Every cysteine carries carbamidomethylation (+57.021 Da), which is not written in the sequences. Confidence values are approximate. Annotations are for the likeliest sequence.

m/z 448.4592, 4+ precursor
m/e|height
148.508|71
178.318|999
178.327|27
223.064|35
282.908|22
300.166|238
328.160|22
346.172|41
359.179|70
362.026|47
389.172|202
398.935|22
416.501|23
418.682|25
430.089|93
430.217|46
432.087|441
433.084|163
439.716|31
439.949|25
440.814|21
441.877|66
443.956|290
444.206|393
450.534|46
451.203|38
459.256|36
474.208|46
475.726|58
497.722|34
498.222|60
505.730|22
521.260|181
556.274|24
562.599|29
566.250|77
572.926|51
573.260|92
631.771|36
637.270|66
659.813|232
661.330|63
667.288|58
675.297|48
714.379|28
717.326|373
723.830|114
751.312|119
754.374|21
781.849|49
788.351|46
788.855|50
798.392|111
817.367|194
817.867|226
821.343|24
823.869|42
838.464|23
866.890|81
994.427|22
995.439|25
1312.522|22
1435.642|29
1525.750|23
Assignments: 444.206 -> prec-NH3++++, 717.326 -> c12++, 443.956 -> prec-H2O++++, 659.813 -> c11++, 817.867 -> c14++ isotope, 817.367 -> c14++, 521.260 -> c9++, 751.312 -> z6, 723.830 -> z12++, 798.392 -> c7, 566.250 -> z9++, 359.179 -> z3, 637.270 -> z5, 661.330 -> c6, 667.288 -> z11++, 788.855 -> z13++ isotope, 781.849 -> c13++, 675.297 -> y11++, 788.351 -> z13++, 474.208 -> z4, 450.534 -> y11+++, 823.869 -> z14++, 346.172 -> c3, 631.771 -> z10++, 459.256 -> c4, 497.722 -> z8++, 995.439 -> z8+H, 994.427 -> z8, 505.730 -> y8++
Top candidate: QAEIAMHDKNYDEAR
Reliability: uncertain, 50%
Next best: QAELAMHDKNYDEAR - uncertain, 50%
Mass alone cannot separate the I and L versions.

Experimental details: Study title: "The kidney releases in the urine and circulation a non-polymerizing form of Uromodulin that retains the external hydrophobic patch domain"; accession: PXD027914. The sample: organism: Homo sapiens; method: Orbitrap Fusion Lumos, trypsin digest, EThcD. Peptides were generated by digestion with trypsin. The technique used to fragment the peptides was EThcD.